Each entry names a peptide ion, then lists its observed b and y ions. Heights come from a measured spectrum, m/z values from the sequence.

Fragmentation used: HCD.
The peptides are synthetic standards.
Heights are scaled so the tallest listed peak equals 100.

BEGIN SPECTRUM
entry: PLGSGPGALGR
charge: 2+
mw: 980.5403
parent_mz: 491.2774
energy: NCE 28
mz=884.49 int=25 (y10)
mz=771.41 int=100 (y9)
mz=750.41 int=1 (b9)
mz=714.39 int=12 (y8)
mz=637.33 int=1 (b8)
mz=627.36 int=18 (y7)
mz=570.34 int=16 (y6)
mz=442.75 int=6 (y10^2+)
mz=416.26 int=1 (y4)
mz=412.22 int=3 (b5)
mz=386.21 int=1 (y9^2+)
mz=357.70 int=1 (y8^2+)
mz=355.20 int=5 (b4)
mz=345.22 int=3 (y3)
mz=314.18 int=1 (y7^2+)
mz=285.67 int=2 (y6^2+)
mz=268.17 int=8 (b3)
mz=232.14 int=2 (y2)
mz=211.14 int=27 (b2)
mz=175.12 int=2 (y1)
END SPECTRUM

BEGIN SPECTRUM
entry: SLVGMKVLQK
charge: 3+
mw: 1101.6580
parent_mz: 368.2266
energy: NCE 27
mz=803.48 int=40 (y7)
mz=746.46 int=6 (y6)
mz=615.42 int=20 (y5)
mz=508.32 int=11 (y9^2+)
mz=487.32 int=17 (y4)
mz=451.78 int=100 (y8^2+)
mz=402.24 int=75 (y7^2+)
mz=388.26 int=12 (y3)
mz=373.73 int=9 (y6^2+)
mz=308.21 int=7 (y5^2+)
mz=201.12 int=35 (b2)
mz=147.11 int=33 (y1)
END SPECTRUM

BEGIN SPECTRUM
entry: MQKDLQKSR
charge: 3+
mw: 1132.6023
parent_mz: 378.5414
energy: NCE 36
mz=746.42 int=100 (y6)
mz=631.39 int=69 (y5)
mz=518.30 int=59 (y4)
mz=390.25 int=57 (y3)
mz=262.15 int=77 (y2)
mz=175.12 int=63 (y1)
END SPECTRUM

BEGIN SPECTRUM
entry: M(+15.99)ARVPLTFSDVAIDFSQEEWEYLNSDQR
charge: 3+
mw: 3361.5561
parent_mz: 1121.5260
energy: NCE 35
mz=1945.82 int=4 (y15)
mz=1830.79 int=2 (y14)
mz=1683.72 int=8 (y13)
mz=1679.85 int=2 (b15)
mz=1596.69 int=3 (y12)
mz=1532.78 int=10 (b14)
mz=1417.75 int=10 (b13)
mz=1339.59 int=15 (y10)
mz=1304.67 int=17 (b12)
mz=1233.63 int=12 (b11)
mz=1210.55 int=29 (y9)
mz=1134.56 int=37 (b10)
mz=1024.47 int=29 (y8)
mz=1019.53 int=4 (b9)
mz=1012.49 int=2 (b18^2+)
mz=932.50 int=11 (b8)
mz=895.43 int=48 (y7)
mz=785.43 int=22 (b7)
mz=732.36 int=36 (y6)
mz=684.39 int=22 (b6)
mz=652.84 int=9 (b12^2+)
mz=619.28 int=48 (y5)
mz=617.32 int=15 (b11^2+)
mz=571.30 int=2 (b5)
mz=567.78 int=42 (b10^2+)
mz=510.27 int=5 (b9^2+)
mz=505.24 int=23 (y4)
mz=474.25 int=19 (b4)
mz=466.75 int=7 (b8^2+)
mz=418.20 int=9 (y3)
mz=393.22 int=6 (b7^2+)
mz=375.18 int=7 (b3)
mz=303.18 int=100 (y2)
mz=286.15 int=12 (b5^2+)
mz=175.12 int=16 (y1)
END SPECTRUM

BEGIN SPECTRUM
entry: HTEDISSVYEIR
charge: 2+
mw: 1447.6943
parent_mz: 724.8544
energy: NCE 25
mz=1311.64 int=41 (y11)
mz=1274.59 int=3 (b11)
mz=1210.59 int=56 (y10)
mz=1161.51 int=13 (b10)
mz=1081.55 int=18 (y9)
mz=1032.46 int=3 (b9)
mz=966.53 int=19 (y8)
mz=869.40 int=5 (b8)
mz=853.44 int=40 (y7)
mz=770.33 int=2 (b7)
mz=766.41 int=13 (y6)
mz=683.30 int=6 (b6)
mz=679.38 int=5 (y5)
mz=656.33 int=3 (y11^2+)
mz=596.27 int=26 (b5)
mz=581.26 int=1 (b10^2+)
mz=580.31 int=12 (y4)
mz=516.74 int=1 (b9^2+)
mz=483.18 int=25 (b4)
mz=435.20 int=1 (b8^2+)
mz=417.25 int=5 (y3)
mz=368.16 int=11 (b3)
mz=288.20 int=40 (y2)
mz=239.11 int=100 (b2)
mz=175.12 int=12 (y1)
END SPECTRUM